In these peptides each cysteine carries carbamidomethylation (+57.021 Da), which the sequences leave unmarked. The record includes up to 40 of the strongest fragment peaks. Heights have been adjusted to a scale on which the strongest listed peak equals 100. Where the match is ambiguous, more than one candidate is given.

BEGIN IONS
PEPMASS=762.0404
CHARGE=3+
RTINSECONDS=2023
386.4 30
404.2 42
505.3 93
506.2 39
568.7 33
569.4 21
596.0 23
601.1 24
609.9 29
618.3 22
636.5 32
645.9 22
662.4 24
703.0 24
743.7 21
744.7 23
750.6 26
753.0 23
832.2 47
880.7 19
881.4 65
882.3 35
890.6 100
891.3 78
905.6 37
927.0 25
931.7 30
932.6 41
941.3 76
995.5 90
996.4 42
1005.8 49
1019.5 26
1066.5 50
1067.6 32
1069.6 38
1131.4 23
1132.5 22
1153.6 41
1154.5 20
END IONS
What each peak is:
404.2 → y3+
505.3 → y4+
618.3 → y5+
995.5 → y8+
1066.5 → y9+
1153.6 → y10+
662.4 → y12++
1019.5 → y18++
609.9 → b11++
703.0 → b13++
890.6 → b16++
941.3 → b17++
1005.8 → b18++
1069.6 → b19++
601.1 → b11-H2O++
636.5 → b12-H2O++
881.4 → b16-H2O++
506.2 → y4+ iso1
996.4 → y8+ iso1
1067.6 → y9+ iso1
1154.5 → y10+ iso1
Candidate sequences:
1. VFKDDNIEGLSADDFITEQK [very strong, 99%]
Modified residues: none
Elemental formula: C100H154N24O37
Calculated monoisotopic mass: 2283.0907 Da
Source protein: Prolyl endopeptidase (Tb10.6k15.2520, Q38AG2)
Protein's organism: Trypanosoma brucei
Observed mass: 2283.099 Da

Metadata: Sample species: Trypanosoma brucei. Sample conditions: material: cell lysate; treatment: affinity pull-down with TbUMSBP2 bait; extract: high-salt eluate, SDS-PAGE gel band, tryptic digest. Digestion was done with trypsin. Spectra from LTQ Orbitrap, fragmentation method CID. The fragment scans are low resolution (about ±0.5 m/z).